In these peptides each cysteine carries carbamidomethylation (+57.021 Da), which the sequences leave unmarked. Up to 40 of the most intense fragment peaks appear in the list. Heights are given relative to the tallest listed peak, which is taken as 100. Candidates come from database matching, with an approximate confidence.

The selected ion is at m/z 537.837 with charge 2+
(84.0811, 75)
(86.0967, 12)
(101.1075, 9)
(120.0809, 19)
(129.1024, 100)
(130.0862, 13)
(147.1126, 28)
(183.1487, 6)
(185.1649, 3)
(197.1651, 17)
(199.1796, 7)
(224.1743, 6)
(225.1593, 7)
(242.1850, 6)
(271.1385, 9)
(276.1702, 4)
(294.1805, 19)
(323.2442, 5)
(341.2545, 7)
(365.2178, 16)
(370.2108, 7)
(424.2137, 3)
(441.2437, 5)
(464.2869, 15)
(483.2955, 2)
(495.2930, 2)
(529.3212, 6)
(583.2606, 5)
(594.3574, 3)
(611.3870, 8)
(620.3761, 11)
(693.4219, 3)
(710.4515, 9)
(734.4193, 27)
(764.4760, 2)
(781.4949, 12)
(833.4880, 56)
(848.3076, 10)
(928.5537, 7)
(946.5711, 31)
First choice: KLVNGVVAFK [99%]
Modified residues: none
Matched intensity: 90%
Cleavages seen: 8 of 9
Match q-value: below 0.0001
Protein match: L-arabinitol 4-dehydrogenase (SMACR_01577, A0A8S9A1I1)
Protein's organism: Sordaria macrospora
Observed mass: 1073.659 Da
Annotated peaks:
ion	m/z
immonium K-17	84.0811
immonium L/I	86.0967
a1	101.1075
immonium F	120.0809
y1-18	129.1024
y1-17	130.0862
y1	147.1126
b2-18	224.1743
b2-17	225.1593
b2	242.1850
internal VNG	271.1385
y2-18	276.1702
y2	294.1805
b3-18	323.2442
b3	341.2545
y3	365.2178
internal VNGV	370.2108
y4	464.2869
b5-17	495.2930
p-17^2	529.3212
b6-17	594.3574
b6	611.3870
y6	620.3761
b7-17	693.4219
b7	710.4515
y7	734.4193
b8	781.4949
y8	833.4880
b9	928.5537
y9	946.5711

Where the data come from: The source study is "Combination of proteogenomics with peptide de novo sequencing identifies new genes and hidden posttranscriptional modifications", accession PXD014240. Derived from Sordaria macrospora. Experimental condition: strain: R19027 (wild type); genotype: wild type; genome: PRJNA391581; material: mycelium; time: 7 days; medium: BMM liquid medium; method: trypsin digestion, pH 8. Proteolysis was carried out with trypsin.